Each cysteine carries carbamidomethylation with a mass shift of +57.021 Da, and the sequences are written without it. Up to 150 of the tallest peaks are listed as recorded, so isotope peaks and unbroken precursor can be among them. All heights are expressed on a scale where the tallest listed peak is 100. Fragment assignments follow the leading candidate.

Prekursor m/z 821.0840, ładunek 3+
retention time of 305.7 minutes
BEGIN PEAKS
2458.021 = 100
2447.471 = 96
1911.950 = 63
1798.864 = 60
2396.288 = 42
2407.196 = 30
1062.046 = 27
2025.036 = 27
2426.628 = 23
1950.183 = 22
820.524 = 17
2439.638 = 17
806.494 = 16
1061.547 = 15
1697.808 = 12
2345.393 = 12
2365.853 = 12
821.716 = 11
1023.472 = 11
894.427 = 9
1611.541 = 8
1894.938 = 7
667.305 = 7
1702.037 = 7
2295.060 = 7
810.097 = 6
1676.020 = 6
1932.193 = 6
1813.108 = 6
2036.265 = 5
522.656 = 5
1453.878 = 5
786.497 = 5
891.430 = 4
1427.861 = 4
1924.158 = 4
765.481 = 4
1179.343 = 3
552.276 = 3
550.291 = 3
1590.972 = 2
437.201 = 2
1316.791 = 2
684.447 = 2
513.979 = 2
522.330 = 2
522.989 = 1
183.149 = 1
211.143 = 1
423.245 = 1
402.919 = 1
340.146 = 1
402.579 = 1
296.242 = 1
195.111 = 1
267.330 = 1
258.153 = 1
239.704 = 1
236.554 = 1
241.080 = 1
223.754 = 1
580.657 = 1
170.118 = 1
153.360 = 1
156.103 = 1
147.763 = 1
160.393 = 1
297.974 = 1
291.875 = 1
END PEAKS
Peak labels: b2 = 241.080 | y2-H2O = 258.153 | b3 = 340.146 | b4 = 437.201 | b5 = 550.291 | y4 = 552.276 | y5 = 667.305 | y15-NH3++ = 891.430 | y7 = 894.427 | y8 = 1023.472 | y18++ = 1061.547 | y18++ iso1 = 1062.046 | y14 = 1697.808 | y15 = 1798.864 | y16-NH3 = 1894.938 | y16 = 1911.950 | y17 = 2025.036
Candidate sequences:
#1 (pyro)-QEVPLITGRFNSLEQVDEFTR [fairly confident]
Formula: C109H169N29O36 | Theoretical neutral mass: 2460.2285 Da | Mass error: +0.7 ppm | Share of listed intensity explained: 34% | Bonds covered: 10 of 20 | Protein match: Cytochrome b559 subunit alpha (psbE, Q6YXL9) | Stretches of unproven order: Q1-E2, G8-L13, Q15-V16, E18-R21

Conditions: Species of origin: Physcomitrium patens. The enzyme used for digestion was trypsin. Measured on LTQ Orbitrap Velos.